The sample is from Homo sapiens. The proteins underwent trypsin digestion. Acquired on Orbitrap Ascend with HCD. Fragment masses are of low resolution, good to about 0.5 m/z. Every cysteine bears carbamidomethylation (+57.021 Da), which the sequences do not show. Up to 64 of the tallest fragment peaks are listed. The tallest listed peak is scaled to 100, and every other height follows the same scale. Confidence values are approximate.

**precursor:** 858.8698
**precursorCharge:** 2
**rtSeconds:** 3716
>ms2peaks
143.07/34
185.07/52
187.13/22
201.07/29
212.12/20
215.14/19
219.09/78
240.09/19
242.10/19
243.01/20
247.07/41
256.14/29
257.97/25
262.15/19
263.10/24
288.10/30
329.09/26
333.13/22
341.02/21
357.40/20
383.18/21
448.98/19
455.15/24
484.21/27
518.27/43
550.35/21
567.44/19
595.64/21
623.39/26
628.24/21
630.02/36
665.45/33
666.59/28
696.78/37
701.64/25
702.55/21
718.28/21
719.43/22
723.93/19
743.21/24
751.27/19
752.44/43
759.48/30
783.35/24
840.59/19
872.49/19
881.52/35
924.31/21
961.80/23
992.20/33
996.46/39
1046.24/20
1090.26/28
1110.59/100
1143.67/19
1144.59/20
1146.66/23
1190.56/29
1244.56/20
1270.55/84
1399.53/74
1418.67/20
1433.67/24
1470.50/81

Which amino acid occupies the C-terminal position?
Arginine, written R.

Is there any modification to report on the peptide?
Yes, this peptide has a heavy SILAC label on R13.

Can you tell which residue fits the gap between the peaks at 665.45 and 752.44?
The gap is 86.99, which matches serine (S), residue mass 87.03.

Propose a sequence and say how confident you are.
VFAECNDESFWFR[Label:13C(6)15N(4)]
Chance of being right: 99%

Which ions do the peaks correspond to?
y1+ = 185.07, a2+ = 219.09, b2+ = 247.07, y3+ = 518.27, y4+ = 665.45, y5+ = 752.44, y6+ = 881.52, y7+ = 996.46, y8+ = 1110.59, y9+ = 1270.55, y10+ = 1399.53, y11+ = 1470.50

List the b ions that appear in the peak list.
b2.

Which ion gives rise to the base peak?
The ion at m/z 1110.59 is y8+, corresponding to the last 8 residues (NDESFWFR), charge 1+.

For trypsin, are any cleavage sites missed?
It has none.